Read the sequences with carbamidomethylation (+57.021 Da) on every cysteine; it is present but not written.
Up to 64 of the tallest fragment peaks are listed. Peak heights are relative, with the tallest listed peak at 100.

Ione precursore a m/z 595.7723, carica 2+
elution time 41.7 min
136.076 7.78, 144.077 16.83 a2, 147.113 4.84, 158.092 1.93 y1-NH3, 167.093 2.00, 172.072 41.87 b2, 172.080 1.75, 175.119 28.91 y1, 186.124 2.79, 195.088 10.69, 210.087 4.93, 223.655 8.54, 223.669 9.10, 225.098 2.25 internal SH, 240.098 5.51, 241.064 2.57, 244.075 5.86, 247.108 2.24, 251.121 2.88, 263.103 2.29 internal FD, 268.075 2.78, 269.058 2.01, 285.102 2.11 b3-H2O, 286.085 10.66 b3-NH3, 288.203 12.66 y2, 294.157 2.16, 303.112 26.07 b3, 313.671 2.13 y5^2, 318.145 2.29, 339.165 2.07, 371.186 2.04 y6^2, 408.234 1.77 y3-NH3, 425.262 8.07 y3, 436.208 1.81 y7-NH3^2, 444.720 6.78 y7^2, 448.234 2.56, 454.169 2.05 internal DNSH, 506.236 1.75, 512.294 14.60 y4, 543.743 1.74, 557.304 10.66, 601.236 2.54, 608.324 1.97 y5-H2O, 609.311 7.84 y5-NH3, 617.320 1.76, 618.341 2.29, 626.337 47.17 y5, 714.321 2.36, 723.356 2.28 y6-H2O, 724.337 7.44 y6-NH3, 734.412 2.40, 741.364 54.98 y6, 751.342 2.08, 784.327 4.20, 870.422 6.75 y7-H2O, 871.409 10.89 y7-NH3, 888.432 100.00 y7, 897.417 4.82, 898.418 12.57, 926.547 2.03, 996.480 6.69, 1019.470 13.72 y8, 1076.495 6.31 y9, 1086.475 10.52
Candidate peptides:
1. NGMFDNSHIR (confidence 99%)
PTMs: none; Calculated monoisotopic mass: 1189.5298 Da; Precursor error: +0.2 ppm; Matched intensity: 74%; Protein match: Branched-chain-amino-acid aminotransferase-like protein 2 (KK1_010501, A0A151TVZ7); Species: Cajanus cajan; Observed mass: 1189.530 Da; Stretches of unproven order: none

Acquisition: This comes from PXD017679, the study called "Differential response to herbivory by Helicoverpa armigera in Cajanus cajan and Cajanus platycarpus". Source species: Cajanus cajan. Experimental condition: material: leaf. The protein sample was treated with trypsin for digestion. MS used: Q Exactive HF.